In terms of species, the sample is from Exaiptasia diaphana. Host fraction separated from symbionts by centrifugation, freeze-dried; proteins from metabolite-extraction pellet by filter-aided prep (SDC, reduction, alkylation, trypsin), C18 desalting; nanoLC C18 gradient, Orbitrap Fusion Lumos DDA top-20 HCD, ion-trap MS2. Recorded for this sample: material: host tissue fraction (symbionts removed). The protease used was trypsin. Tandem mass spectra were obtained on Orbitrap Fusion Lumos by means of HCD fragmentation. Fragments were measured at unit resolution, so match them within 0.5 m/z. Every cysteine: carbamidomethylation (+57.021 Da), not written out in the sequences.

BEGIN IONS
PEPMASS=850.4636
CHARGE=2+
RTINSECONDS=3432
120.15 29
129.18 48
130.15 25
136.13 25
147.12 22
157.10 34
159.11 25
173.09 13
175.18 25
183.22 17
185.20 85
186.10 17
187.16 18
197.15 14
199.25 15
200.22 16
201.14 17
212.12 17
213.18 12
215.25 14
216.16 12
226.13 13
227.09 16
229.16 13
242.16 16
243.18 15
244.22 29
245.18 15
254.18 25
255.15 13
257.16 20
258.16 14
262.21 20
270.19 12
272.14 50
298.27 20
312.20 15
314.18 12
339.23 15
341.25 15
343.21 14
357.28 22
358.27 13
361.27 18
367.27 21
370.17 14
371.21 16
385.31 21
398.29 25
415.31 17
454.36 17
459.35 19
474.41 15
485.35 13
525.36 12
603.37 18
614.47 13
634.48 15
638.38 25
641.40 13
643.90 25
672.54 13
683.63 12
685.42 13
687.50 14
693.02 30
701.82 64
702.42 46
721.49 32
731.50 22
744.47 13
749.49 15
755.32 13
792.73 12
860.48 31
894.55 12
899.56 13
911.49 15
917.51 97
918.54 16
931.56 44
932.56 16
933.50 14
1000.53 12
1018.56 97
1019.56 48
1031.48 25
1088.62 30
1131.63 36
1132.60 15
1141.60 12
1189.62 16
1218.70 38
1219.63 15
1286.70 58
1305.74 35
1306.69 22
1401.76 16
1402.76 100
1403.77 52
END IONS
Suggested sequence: IAIPSSLSAEQELVSR
Reliability: high, 99%
Modified residues: none; Chemical formula: C73H126N20O26; Calculated mass: 1698.9152 Da; Intensity explained: 41%; Backbone bonds with an ion: 14 of 15; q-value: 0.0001; From protein: Mannosylglycerate hydrolase MGH1-like glycoside hydrolase domain-containing protein (A0A913Y1G6); Protein positions: 372-387; Precursor neutral mass: 1698.913 Da
Interpreted peaks: 175.18: y1; 262.21: y2; 361.27: y3; 474.41: y4; 603.37: y5; 731.50: y6; 860.48: y7; 931.56: y8; 1018.56: y9; 1131.63: y10; 1218.70: y11; 1305.74: y12; 1402.76: y13; 701.82: y13++; 185.20: b2; 298.27: b3; 244.22: y2-H2O; 343.21: y3-H2O; 1000.53: y9-H2O; 270.19: a3; 367.27: a4; 454.36: a5; 157.10: a2 or y1-H2O; 932.56: y8 isotope; 1019.56: y9 isotope; 1132.60: y10 isotope; 1219.63: y11 isotope; 1306.69: y12 isotope; 1403.77: y13 isotope